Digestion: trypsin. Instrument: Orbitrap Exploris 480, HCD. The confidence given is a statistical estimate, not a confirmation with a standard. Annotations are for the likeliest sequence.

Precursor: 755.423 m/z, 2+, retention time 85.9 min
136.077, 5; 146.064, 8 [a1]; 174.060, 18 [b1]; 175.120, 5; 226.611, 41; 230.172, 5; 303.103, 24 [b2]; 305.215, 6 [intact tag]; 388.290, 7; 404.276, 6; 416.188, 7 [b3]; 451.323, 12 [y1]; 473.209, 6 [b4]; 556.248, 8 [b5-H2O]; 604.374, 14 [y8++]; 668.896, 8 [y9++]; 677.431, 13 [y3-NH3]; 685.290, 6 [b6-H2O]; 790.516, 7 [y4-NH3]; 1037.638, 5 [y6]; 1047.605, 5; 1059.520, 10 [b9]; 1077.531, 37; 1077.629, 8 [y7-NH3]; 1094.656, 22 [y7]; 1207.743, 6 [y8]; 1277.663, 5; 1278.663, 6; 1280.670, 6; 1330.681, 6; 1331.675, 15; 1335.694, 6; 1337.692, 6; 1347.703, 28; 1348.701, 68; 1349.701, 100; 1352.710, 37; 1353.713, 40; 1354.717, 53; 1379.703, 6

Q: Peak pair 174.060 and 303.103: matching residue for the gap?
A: The interval measures 129.043 and matches glutamate (E), residue mass 129.043.

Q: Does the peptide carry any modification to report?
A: Yes, specifically acetylation on the N-terminus and a TMTpro tag on K10.

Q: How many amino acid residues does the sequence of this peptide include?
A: It has 10 residues.

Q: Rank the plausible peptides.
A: (ac)-MEIGTEISRK(tmtpro) (confidence 99%)

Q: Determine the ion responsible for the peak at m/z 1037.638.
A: m/z 1037.638 is identified as y6, representing the last 6 residues (TEISRK), charge 1+.